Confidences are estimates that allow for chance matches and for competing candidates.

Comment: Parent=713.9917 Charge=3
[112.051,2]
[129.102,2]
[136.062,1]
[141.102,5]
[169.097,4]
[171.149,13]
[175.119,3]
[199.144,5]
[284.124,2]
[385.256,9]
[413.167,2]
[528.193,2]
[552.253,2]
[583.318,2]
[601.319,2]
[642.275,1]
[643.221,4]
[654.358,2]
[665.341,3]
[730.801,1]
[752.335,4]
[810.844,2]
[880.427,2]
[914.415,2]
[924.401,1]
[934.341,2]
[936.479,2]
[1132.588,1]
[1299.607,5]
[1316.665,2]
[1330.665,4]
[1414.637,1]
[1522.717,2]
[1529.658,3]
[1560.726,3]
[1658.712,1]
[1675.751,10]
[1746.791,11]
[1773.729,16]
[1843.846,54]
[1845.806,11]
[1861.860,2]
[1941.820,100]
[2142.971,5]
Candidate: VVPADEDDYQQKAES[Phospho]PIR
Match confidence: firm
Chemical formula: C88H139N24O36P; Mass error: +0.5 ppm; Backbone bonds with an ion: 11 of 17; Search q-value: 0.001; Species: Exaiptasia diaphana; Order not shown by the fragments: P3-A4, Y9-Q11, A13-E14, P16-I17
Labelled peaks: 175.119: y1 +R | 385.256: y3 +PI | 552.253: y4 +S[Phospho] | 752.335: y6 +AE | 880.427: y7 +K | 1299.607: y10 +YQQ | 1414.637: y11 +D | 1529.658: y12 +D | 1658.712: y13 +E | 1773.729: y14 +D | 1941.820: y16 +PA | 199.144: b2 +VV | 583.318: y5-98 | 654.358: y6-98 | 601.319: y10-98^2 | 1316.665: y11-98 | 1560.726: y13-98 | 1675.751: y14-98 | 1746.791: y15-98 | 1843.846: y16-98 | 171.149: a2 | 141.102: int. PA-28 | 169.097: int. PA | 284.124: int. PAD | 413.167: int. PADE | 528.193: int. PADED | 643.221: int. PADEDD

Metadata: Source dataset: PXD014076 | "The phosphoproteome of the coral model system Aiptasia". Source species: Exaiptasia diaphana. Urea lysis, FASP trypsin/Lys-C digestion, high pH reversed-phase fractionation, TiO2 phosphopeptide enrichment, nanoLC on C18 with Q Exactive HF (DDA) or Orbitrap Fusion Lumos (DIA). Experimental condition: material: whole anemones; extract: TiO2 phosphopeptide enrichment after high pH fractionation. The peptides come from proteins digested with trypsin. Note that fragments of known charge are reported as if singly charged.